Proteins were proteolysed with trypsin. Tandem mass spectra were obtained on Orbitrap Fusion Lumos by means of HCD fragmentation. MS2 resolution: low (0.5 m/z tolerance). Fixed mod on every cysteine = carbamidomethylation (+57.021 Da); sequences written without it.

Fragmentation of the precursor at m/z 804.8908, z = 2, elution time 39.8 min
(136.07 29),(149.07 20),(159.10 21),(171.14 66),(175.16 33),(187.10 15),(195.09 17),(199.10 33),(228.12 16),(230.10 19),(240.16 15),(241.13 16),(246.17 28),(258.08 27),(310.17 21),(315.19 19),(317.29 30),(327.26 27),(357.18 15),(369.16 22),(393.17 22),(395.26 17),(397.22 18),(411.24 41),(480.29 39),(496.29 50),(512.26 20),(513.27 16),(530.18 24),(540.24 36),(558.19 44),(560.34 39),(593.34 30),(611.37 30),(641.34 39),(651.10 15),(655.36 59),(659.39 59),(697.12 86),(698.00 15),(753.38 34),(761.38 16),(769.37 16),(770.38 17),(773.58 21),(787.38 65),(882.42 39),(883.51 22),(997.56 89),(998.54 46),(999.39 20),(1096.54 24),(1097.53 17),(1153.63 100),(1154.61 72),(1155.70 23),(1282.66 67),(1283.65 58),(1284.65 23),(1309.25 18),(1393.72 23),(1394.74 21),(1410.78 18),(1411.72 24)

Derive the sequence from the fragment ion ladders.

From precursor m/z 804.8908 and charge 2+, the neutral mass comes to 1607.767 Da.

For the y series, read from the C-terminus and start from water plus a proton (19.018):
y1 175.16: +156.14 = R
y2 246.17: +71.01 = A
y3 317.29: +71.12 = A
y4 480.29: +163.00 = Y
y5 593.34: +113.05 = L/I
y6 753.38: +160.04 = C(+57.02)
y7 882.42: +129.04 = E
y8 997.56: +115.14 = D
y9 1096.54: +98.98 = V
y10 1153.63: +57.09 = G
y11 1282.66: +129.03 = E
y12 1410.78: +128.12 = K/Q
Step from the last y ion to MH+: 197.99 = a gap consistent with P + T, or V + V

b ladder, starting at 1.007 for a proton, read from the N-terminus:
b2 199.10: +198.09 = a gap consistent with P + T, or V + V
b3 327.26: +128.16 = K/Q
b? 513.27: +186.01 = a gap consistent with W, or A + D, or E + G, or S + V

So far the sequence reads (198.09 Da)(K/Q)EGVDECLYAAR, with masses in place of the unread parts. L is written for L/I.

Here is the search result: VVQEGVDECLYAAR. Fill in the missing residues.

198.09: VV, 198.137 by calculation
The peptide's calculated mass is 1607.761 Da.

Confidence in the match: 99%
Annotated peaks:
y1	175.16
y2	246.17
y3	317.29
y4	480.29
y5	593.34
y6	753.38
y7	882.42
y8	997.56
y9	1096.54
y10	1153.63
y11	1282.66
y12	1410.78
b2	199.10
b3	327.26
b5	513.27
y2-H2O	228.12
y12-NH3	1393.72
b3-NH3	310.17
b5-NH3	496.29
a2	171.14
Imm-Y	136.07
y7 M+1	883.51
y8 M+1	998.54
y9 M+1	1097.53
y10 M+1	1154.61
y11 M+1	1283.65
y12-NH3 M+1	1394.74